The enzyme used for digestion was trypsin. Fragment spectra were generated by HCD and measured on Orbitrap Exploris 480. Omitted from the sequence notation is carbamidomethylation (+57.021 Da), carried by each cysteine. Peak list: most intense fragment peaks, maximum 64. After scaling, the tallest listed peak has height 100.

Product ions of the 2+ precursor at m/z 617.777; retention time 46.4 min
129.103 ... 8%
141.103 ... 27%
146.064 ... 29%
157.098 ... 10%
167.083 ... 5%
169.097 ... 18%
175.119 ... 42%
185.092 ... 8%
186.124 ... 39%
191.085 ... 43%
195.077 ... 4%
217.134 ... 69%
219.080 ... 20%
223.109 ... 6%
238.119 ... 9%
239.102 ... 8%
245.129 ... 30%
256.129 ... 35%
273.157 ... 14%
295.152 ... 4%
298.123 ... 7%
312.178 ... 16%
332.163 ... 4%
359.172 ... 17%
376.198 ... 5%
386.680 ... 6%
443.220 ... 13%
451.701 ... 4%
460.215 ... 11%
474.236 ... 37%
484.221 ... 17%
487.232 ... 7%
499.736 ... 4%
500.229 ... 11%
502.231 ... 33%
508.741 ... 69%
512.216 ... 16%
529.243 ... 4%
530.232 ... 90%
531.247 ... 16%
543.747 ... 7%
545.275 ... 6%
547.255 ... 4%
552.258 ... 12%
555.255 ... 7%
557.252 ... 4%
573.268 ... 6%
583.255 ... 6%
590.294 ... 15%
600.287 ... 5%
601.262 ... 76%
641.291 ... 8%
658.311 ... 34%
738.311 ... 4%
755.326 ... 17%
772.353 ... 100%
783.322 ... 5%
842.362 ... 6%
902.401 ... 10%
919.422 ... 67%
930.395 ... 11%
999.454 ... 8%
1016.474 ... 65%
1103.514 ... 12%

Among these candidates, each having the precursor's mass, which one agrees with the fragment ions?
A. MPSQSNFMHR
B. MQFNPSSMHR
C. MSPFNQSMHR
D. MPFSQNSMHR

C, peptide MSPFNQSMHR.

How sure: almost certain
Peak identities: 157.098: int. SP-CO, 167.083: int. SP-H2O, 175.119: y1, 185.092: int. SP, 191.085: a2, 217.134: int. PF-CO, 219.080: b2, 245.129: int. PF, 295.152: y2-NH3, 298.123: b3-H2O, 312.178: y2, 332.163: int. SPF, 359.172: int. PFN, 386.680: y6(2+), 443.220: y3, 451.701: y7-NH3(2+), 460.215: y7(2+), 487.232: int. PFNQ, 499.736: y8-H2O(2+), 500.229: y8-NH3(2+), 508.741: y8(2+), 543.747: y9-NH3(2+), 552.258: y9(2+), 658.311: y5, 755.326: y6-NH3, 772.353: y6, 902.401: y7-NH3, 919.422: y7, 999.454: y8-NH3, 1016.474: y8, 1103.514: y9